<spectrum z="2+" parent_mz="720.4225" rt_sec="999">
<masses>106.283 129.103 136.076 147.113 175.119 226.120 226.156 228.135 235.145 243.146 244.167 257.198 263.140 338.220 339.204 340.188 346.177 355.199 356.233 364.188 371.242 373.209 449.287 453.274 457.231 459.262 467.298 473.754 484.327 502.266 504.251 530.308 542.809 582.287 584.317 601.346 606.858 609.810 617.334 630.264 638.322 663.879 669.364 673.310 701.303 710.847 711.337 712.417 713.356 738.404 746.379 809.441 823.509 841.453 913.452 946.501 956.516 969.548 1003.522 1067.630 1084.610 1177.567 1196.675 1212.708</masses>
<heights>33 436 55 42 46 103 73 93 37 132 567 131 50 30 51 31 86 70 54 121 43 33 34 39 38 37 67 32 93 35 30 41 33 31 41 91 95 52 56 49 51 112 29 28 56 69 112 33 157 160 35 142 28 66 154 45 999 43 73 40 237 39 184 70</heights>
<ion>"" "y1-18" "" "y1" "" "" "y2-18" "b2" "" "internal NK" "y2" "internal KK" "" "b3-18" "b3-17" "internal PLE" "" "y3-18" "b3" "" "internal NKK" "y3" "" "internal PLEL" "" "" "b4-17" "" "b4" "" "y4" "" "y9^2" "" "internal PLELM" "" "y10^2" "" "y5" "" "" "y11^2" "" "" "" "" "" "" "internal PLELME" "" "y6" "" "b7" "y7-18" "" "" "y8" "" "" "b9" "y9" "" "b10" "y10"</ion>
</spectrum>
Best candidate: INKKPLELMEPK (prob. 0.99)
Chemical formula: C65H114N16O18S; Calculated monoisotopic mass: 1438.8218 Da; Precursor error: +6.0 ppm; Intensity explained: 68%; Backbone bonds with an ion: 10 of 11; Protein: Small ribosomal subunit protein uS9 (rps9, Q6LXM5); Protein's organism: Methanococcus maripaludis; Residues the ladder does not order: P5-L6

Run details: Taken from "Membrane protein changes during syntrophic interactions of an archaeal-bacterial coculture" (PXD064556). The study's record names Nitratidesulfovibrio vulgaris str. Hildenborough and Methanococcus maripaludis S2. Sample conditions: material: whole cells; medium: CCMA medium, anaerobic, 37 °C; time: stationary phase. enzyme=trypsin. These are HCD spectra acquired on Orbitrap Exploris 480.